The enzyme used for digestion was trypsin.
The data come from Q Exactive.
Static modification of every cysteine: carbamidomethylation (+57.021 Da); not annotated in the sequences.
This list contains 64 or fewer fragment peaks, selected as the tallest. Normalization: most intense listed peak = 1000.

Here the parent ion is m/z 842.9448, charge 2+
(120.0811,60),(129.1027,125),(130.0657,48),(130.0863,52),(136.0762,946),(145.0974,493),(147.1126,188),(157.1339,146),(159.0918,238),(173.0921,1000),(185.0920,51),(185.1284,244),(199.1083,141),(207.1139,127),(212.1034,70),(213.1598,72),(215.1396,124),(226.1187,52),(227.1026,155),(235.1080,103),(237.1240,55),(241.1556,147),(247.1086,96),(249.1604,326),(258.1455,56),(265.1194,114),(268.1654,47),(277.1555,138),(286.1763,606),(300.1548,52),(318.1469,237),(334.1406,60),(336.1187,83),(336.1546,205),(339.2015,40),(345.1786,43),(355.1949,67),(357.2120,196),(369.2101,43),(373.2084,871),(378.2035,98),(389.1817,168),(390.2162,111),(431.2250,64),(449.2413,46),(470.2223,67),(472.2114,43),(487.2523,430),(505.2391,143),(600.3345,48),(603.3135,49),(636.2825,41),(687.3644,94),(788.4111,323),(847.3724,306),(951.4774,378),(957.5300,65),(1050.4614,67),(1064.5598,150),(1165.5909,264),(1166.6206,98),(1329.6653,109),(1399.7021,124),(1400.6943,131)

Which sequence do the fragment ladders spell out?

The precursor at m/z 842.9448, charge 2+, has a neutral mass of 1683.875 Da.

y series, reading in from the C-terminus, initial value water plus a proton (19.018):
y1 147.1126: +128.0948 = K
y3 373.2084: +226.0958 = a gap that may be E + P (this step gives no order)
y4 487.2523: +114.0439 = N
y5 600.3345: +113.0822 = L/I
y6 687.3644: +87.0299 = S
y7 788.4111: +101.0467 = T
y8 951.4774: +163.0663 = Y
y9 1064.5598: +113.0824 = L/I
y(n) 1399.7021: +335.1423 = an unread stretch
Difference between MH+ and the last y ion: 285.18 = an unread stretch

Here is the b series, read from the N-terminus and starting from a proton (1.007):
b2 173.0921: +172.0848 = a gap that may be A + T (this step gives no order)
b3 286.1763: +113.0842 = L/I
b4 357.2120: +71.0357 = A

Joining the ladders at b 357.2120 and y 1064.5598: 264.12 = a gap that may be T + Y (this step gives no order)

These steps get as far as [gap 172.0848]LA[gap 264.12]LYTSLN[gap 226.0958]K, leaving the gaps open. L = Leu or Ile.

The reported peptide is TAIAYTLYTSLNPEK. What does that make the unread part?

TA accounts for the 172.0848 gap (calc. 172.085).
YT accounts for the 264.12 gap (calc. 264.111).
PE accounts for the 226.0958 gap (calc. 226.095).
Its calculated mass is 1683.872 Da, and the precursor gives 1683.875.

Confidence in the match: confident
Assignments: 129.1027: y1-H2O, 130.0863: y1-NH3, 136.0762: immonium Y, 145.0974: a2, 147.1126: y1, 157.1339: internal-AI-CO, 173.0921: b2, 185.1284: internal-AI, 199.1083: internal-PE-CO, 207.1139: internal-AY-CO, 212.1034: internal-NP, 215.1396: internal-TL, 227.1026: internal-PE, 235.1080: internal-AY, 237.1240: internal-YT-CO, 247.1086: internal-YT-H2O, 249.1604: internal-LY-CO, 258.1455: y2-H2O, 265.1194: internal-YT, 268.1654: b3-H2O, 277.1555: internal-LY, 286.1763: b3, 318.1469: internal-AYT-H2O, 336.1546: internal-AYT, 339.2015: b4-H2O, 355.1949: y3-H2O, 357.2120: b4, 373.2084: y3, 378.2035: internal-YTL, 449.2413: internal-IAYT, 470.2223: y4-NH3, 487.2523: y4, 600.3345: y5, 603.3135: b6-H2O, 687.3644: y6, 788.4111: y7, 951.4774: y8, 1064.5598: y9, 1399.7021: y12, 1400.6943: y12 13C